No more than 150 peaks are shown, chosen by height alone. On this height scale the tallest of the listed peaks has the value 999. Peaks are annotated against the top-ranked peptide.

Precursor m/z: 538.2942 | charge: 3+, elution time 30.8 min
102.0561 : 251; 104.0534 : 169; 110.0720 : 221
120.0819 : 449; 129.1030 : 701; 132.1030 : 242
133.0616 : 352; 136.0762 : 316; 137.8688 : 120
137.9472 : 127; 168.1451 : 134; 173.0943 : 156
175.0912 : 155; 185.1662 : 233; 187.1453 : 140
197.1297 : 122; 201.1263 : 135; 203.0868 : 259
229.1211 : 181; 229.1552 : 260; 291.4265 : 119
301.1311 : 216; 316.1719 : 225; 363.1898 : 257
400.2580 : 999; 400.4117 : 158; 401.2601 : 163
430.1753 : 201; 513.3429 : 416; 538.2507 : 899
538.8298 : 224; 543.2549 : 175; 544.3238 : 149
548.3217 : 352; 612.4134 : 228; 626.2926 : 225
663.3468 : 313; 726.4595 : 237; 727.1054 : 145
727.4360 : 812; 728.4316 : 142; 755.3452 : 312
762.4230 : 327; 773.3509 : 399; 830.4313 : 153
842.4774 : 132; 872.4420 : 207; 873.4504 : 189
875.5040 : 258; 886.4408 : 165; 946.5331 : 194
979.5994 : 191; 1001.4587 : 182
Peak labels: [(400.26, "y4+"), (513.34, "y5+"), (612.41, "y6+"), (727.44, "y7+"), (301.13, "b2+"), (430.18, "b3+"), (543.25, "b4+"), (773.35, "b6+"), (886.44, "b7+"), (1001.46, "b8+"), (129.10, "y1-H2O+"), (229.16, "y2-NH3+"), (626.29, "b5-H2O+"), (755.35, "b6-H2O+"), (201.13, "int(LD-CO)"), (229.12, "int(LD)"), (102.06, "Imm-E"), (110.07, "Imm-H"), (136.08, "Imm-Y"), (401.26, "y4+ isotope")]
Assignment: YHELTELDVLPGVK, 99%
Modified residues: none
Molecular formula: C74H117N17O23
Theoretical neutral mass: 1611.8508 Da
Precursor mass error: +6.2 ppm
Intensity explained: 47%
Bonds covered: 8 of 13
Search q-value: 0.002
Protein: DNA mismatch repair protein MutS (mutS, A0A1M6BMV7)
Location: 731-744
Observed mass: 1611.861 Da
Residues whose order the peaks leave open: Y1-H2, T5-E6, P11-K14

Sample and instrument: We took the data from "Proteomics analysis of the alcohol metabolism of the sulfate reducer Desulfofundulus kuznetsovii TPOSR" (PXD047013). Organism: Desulfofundulus sp. TPOSR. Proteins were proteolysed with trypsin. MS instrument: Orbitrap Exploris 480 | fragmentation: HCD.